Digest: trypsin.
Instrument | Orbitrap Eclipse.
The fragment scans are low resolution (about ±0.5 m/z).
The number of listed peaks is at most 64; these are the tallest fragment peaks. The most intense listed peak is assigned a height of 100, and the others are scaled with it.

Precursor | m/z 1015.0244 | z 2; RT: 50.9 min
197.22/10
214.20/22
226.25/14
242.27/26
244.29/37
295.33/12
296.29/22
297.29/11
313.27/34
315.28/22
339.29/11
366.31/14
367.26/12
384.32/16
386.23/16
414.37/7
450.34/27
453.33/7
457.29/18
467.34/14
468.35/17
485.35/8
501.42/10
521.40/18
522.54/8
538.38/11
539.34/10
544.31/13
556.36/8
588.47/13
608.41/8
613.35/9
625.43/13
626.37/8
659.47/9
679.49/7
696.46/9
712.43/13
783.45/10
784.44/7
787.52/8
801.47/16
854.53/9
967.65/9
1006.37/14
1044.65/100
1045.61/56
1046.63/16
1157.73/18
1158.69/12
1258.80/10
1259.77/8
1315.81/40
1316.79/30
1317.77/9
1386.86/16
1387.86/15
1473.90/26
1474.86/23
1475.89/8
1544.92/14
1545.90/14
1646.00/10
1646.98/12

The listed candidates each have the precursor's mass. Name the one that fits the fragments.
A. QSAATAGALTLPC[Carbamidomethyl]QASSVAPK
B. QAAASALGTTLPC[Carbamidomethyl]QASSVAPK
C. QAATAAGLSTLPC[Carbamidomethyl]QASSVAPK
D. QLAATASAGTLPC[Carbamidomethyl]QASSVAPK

Candidate D: QLAATASAGTLPC[Carbamidomethyl]QASSVAPK. Looking at matched b and y ions, we get 11 for A, 12 for B, 11 for C and 21 for D.

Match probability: 99%
Matched peaks: 214.20 = a2; 226.25 = y2-H2O; 242.27 = b2; 244.29 = y2; 295.33 = b3-H2O; 296.29 = b3-NH3; 313.27 = b3; 315.28 = y3; 366.31 = b4-H2O; 384.32 = b4; 414.37 = y4; 467.34 = b5-H2O; 468.35 = b5-NH3; 485.35 = b5; 501.42 = y5; 538.38 = b6-H2O; 556.36 = b6; 588.47 = y6; 625.43 = b7-H2O; 659.47 = y7; 696.46 = b8-H2O; 787.52 = y8; 854.53 = b10-H2O; 967.65 = b11-H2O; 1006.37 = precursor-H2O++; 1044.65 = y10; 1045.61 = y10 13C; 1157.73 = y11; 1158.69 = y11 13C; 1258.80 = y12; 1259.77 = y12 13C; 1315.81 = y13; 1316.79 = y13 13C; 1386.86 = y14; 1387.86 = y14 13C; 1473.90 = y15; 1474.86 = y15 13C; 1544.92 = y16; 1545.90 = y16 13C; 1646.00 = y17; 1646.98 = y17 13C